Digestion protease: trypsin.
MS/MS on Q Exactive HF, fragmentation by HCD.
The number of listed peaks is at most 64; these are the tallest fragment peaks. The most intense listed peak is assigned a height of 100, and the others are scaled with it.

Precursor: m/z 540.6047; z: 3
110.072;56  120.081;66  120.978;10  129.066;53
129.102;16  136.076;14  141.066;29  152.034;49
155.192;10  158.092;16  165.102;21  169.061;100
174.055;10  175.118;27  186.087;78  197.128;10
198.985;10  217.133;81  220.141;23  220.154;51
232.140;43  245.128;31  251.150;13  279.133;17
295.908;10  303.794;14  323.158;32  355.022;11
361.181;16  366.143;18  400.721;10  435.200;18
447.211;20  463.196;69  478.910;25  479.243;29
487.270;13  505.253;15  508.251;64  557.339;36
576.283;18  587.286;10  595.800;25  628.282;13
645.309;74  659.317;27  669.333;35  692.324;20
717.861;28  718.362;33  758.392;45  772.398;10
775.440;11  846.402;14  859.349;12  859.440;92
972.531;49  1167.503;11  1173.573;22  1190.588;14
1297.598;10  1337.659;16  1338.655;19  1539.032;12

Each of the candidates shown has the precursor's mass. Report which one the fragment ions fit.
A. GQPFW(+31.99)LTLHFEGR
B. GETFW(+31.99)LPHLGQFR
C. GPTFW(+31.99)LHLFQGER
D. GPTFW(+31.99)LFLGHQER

Answer: A
Compare the matched b and y ions: 15 for A, 1 for B, 3 for C and 1 for D.

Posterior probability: 90%
Peaks accounted for:
* 110.072 = imm. H
* 120.081 = imm. F
* 158.092 = a2
* 169.061 = b2-NH3
* 175.118 = y1
* 186.087 = b2
* 217.133 = PF-CO internal
* 232.140 = y2
* 245.128 = PF internal
* 251.150 = LH internal
* 323.158 = y5(2+)
* 361.181 = y3
* 366.143 = FW(+31.99) internal
* 463.196 = PFW(+31.99) internal
* 478.910 = y11(3+)
* 479.243 = y11(3+) isotope
* 508.251 = y4
* 576.283 = PFW(+31.99)L internal
* 587.286 = y9-NH3(2+)
* 595.800 = y9(2+)
* 628.282 = y5-NH3
* 645.309 = y5
* 669.333 = y10(2+)
* 717.861 = y11(2+)
* 718.362 = y11(2+) isotope
* 758.392 = y6
* 859.440 = y7
* 972.531 = y8
* 1173.573 = y9-NH3
* 1190.588 = y9
* 1337.659 = y10
* 1338.655 = y10 isotope